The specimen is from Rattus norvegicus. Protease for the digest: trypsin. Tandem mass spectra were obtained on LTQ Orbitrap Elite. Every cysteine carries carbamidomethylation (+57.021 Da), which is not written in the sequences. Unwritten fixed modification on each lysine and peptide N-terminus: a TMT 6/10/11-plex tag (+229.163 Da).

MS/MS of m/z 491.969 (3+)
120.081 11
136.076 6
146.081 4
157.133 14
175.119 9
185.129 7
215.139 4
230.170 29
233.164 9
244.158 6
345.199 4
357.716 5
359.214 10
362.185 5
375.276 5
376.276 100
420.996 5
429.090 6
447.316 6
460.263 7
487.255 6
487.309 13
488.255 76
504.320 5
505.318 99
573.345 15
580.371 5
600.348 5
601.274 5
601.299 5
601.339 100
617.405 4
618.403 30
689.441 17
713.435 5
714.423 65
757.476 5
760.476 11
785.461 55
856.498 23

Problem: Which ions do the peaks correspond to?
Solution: 601.339 b3; 376.276 y1; 505.318 y2; 488.255 b2; 714.423 b4; 785.461 b5; 618.403 y3; 230.170 whole tag; 856.498 b6; 689.441 y4; 573.345 a3; 157.133 internal-LA-CO; 487.309 y2-H2O; 760.476 y5; 359.214 b1; 460.263 a2; 185.129 internal-LA; 244.158 y2-H2O++

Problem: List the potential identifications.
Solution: EEILAALEK, probability 0.99

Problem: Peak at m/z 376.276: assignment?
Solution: m/z 376.276 is due to y1, that is, the last residue (K), charge 1+.

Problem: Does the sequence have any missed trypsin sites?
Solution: There are none.

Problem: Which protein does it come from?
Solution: Prosaposin (Psap, P10960), residues 460 to 468.

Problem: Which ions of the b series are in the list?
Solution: b1, b2, b3, b4, b5 and b6.